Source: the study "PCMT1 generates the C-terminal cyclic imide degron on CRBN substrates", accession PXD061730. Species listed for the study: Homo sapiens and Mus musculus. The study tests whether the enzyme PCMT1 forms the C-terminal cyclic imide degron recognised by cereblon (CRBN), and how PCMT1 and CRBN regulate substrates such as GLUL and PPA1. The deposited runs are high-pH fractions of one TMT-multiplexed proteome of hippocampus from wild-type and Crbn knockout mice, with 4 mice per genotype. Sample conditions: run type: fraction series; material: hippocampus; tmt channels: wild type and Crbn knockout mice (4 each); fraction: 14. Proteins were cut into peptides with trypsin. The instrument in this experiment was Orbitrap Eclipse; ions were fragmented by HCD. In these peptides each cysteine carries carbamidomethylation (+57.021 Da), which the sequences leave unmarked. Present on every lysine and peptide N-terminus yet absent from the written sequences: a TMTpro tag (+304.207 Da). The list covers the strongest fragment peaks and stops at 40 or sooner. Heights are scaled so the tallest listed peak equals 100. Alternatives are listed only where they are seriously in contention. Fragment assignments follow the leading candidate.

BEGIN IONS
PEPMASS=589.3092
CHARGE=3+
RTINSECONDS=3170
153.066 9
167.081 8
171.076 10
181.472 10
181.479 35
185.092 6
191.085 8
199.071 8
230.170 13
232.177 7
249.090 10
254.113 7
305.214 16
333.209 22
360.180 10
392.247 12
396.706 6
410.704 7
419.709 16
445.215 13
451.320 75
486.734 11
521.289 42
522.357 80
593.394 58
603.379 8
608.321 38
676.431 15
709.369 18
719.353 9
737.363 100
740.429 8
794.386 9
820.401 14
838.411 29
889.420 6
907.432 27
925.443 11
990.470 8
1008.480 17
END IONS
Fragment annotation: y1 +K = 451.320, y2 +A = 522.357, y3 +A = 593.394, y4 +M(+15.99) = 740.429, b1 +S = 392.247, b2 +E = 521.289, b3 +S = 608.321, b4 +E = 737.363, b5 +T = 838.411, b6 +S = 925.443, y4-CH4SO = 676.431, b4-H2O = 719.353, b5-H2O = 820.401, b6-H2O = 907.432, b7-H2O = 1008.480, a4 = 709.369, int TM(+15.99) = 249.090, whole tag = 305.214
Candidates, best first:
* SESETSTM(+15.99)AAK, 99%
Modifications: oxidation on M8
Share of listed intensity explained: 71%
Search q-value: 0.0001